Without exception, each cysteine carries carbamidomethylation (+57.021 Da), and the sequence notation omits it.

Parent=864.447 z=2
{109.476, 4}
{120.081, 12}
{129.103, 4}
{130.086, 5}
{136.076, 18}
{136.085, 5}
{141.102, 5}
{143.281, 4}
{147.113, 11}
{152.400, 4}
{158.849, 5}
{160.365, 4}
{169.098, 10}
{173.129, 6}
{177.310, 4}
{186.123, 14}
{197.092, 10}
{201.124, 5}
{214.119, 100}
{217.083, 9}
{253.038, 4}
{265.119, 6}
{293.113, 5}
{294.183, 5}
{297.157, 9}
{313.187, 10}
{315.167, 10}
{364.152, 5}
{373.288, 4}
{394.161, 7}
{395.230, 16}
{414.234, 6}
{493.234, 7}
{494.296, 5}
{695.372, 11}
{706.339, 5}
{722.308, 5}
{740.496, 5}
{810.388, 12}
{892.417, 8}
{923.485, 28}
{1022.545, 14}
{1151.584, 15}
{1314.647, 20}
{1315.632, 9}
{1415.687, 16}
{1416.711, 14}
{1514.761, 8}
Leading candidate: VNVTYEVLDSNVTFK - very high, 99%
Modified residues: none; Elemental formula: C78H122N18O26
Peak labels: {"immonium F": 120.081, "y1-H2O": 129.103, "y1-NH3": 130.086, "immonium Y": 136.076, "y1": 147.113, "internal VT-CO": 173.129, "a2": 186.123, "b2-NH3": 197.092, "internal VT": 201.124, "b2": 214.119, "internal TY": 265.119, "internal YE": 293.113, "y2": 294.183, "internal NVT-H2O": 297.157, "b3": 313.187, "internal NVT": 315.167, "internal TYE": 394.161, "y3": 395.230, "b4": 414.234, "y4": 494.296, "y6": 695.372, "b6": 706.339, "y7": 810.388, "y8": 923.485, "y9": 1022.545, "y10": 1151.584, "y11": 1314.647, "b12-H2O": 1315.632, "y12": 1415.687, "b13-H2O": 1416.711, "y13": 1514.761}

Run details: Enzymatic digestion was performed using trypsin. MS instrument: Q Exactive HF | fragmentation: HCD.